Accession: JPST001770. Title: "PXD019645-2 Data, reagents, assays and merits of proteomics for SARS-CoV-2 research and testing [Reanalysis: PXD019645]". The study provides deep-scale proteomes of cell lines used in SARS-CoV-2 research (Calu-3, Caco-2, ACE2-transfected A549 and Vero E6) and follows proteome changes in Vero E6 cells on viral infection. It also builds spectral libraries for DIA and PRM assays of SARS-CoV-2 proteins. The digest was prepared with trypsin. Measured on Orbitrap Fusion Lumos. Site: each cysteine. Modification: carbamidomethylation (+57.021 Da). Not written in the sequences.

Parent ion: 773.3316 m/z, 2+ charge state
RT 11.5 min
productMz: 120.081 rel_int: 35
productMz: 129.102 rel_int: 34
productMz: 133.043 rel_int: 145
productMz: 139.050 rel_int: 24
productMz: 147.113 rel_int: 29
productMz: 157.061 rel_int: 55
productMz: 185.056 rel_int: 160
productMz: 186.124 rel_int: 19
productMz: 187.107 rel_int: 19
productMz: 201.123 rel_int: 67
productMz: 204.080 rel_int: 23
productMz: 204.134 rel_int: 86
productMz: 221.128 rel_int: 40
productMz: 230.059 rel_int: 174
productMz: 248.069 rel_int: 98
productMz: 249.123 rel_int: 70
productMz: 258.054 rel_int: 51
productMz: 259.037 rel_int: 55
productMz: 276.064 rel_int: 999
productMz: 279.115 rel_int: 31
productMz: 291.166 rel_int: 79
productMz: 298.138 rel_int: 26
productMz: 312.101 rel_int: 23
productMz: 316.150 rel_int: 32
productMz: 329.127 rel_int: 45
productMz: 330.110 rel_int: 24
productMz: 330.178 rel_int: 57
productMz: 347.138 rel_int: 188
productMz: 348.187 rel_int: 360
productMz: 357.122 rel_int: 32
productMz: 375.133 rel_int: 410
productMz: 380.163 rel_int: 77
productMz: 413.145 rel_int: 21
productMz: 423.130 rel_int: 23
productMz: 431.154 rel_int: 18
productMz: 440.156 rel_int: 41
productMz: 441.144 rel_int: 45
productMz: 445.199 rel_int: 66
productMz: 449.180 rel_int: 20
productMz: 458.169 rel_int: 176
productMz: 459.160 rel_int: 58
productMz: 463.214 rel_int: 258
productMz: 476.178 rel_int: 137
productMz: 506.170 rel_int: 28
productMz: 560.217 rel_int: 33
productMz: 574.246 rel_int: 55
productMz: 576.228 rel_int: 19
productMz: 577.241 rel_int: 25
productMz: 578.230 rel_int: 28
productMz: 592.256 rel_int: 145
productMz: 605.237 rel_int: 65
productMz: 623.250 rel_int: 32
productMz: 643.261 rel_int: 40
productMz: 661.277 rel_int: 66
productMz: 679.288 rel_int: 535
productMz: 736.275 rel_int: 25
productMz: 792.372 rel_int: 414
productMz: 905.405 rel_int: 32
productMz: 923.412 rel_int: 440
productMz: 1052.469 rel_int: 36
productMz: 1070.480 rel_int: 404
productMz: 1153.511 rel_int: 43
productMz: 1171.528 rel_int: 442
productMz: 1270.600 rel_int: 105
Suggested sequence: CDVTFMLSEDGSGK
Certainty: very strong
Precursor mass error: -0.0 ppm
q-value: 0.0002
Measured neutral mass: 1544.649 Da
Fragment ions:
- imm. F, 120.08
- y1-H2O, 129.10
- a1, 133.04
- y1, 147.11
- y2-H2O, 186.12
- y2-NH3, 187.11
- internal-VT, 201.12
- y2, 204.13
- internal-TF-CO, 221.13
- a2, 248.07
- internal-TF, 249.12
- b2-H2O, 258.05
- b2, 276.06
- internal-FM, 279.12
- y3, 291.17
- internal-DVT-H2O, 298.14
- internal-DVT, 316.15
- y4-H2O, 330.18
- a3, 347.14
- y4, 348.19
- b3-H2O, 357.12
- b3, 375.13
- internal-TFM, 380.16
- y5-H2O, 445.20
- b4-H2O, 458.17
- y5, 463.21
- b4, 476.18
- y6-H2O, 574.25
- y6, 592.26
- b5-H2O, 605.24
- b5, 623.25
- y7-H2O, 661.28
- y7, 679.29
- b6-H2O, 736.28
- y8, 792.37
- y9-H2O, 905.41
- y9, 923.41
- y10-H2O, 1052.47
- y10, 1070.48
- y11-H2O, 1153.51
- y11, 1171.53
- y12, 1270.60